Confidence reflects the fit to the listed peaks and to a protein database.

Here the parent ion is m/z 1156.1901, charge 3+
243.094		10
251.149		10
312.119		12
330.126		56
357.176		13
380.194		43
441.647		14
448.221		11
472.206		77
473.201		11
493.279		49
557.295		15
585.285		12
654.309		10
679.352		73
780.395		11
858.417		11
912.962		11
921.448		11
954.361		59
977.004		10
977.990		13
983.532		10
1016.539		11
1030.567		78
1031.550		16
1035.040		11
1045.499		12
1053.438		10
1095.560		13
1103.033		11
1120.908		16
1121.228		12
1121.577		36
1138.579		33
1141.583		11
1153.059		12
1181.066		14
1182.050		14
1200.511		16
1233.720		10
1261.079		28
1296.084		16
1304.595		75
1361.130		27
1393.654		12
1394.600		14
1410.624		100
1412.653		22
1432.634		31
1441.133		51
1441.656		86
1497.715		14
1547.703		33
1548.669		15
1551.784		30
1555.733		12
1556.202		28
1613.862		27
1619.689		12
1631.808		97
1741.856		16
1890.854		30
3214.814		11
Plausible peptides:
  NIEDIC[Carbamidomethyl]ISC[Carbamidomethyl]GSLNVTLEHPLFVGGMC[Carbamidomethyl]QNC[Carbamidomethyl]K isolated at M+1	highly likely
Modifications: carbamidomethylation on C6, carbamidomethylation on C9, carbamidomethylation on C26 and carbamidomethylation on C29; Chemical formula: C144H233N41O48S5; Explained intensity: 40%; Cleavages seen: 13 of 29; Source protein: DNA (cytosine-5)-methyltransferase 3A (DNMT3A, Q9Y6K1); Protein positions: 489-518; Order taken from the database: N1-E3, G10-V14, T15-E17, P19-L20, G23-K30
Explained peaks:
954.361 → y(8)
1053.438 → y(9)
1200.511 → y(10)
1410.624 → y(12)
1547.703 → y(13)
1890.854 → y(16)
1181.066 → y(21)²⁺
1261.079 → y(22)²⁺
1304.595 → y(23)²⁺
1361.130 → y(24)²⁺
1441.133 → y(25)²⁺
1497.715 → y(26)²⁺
357.176 → b(3)
472.206 → b(4)
585.285 → b(5)
858.417 → b(7)
1296.084 → y(23)-NH3²⁺
1432.634 → y(25)-NH3²⁺
557.295 → a(5)
380.194 → internal-LEH

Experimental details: Taxon: Homo sapiens. Precursors were fragmented using HCD.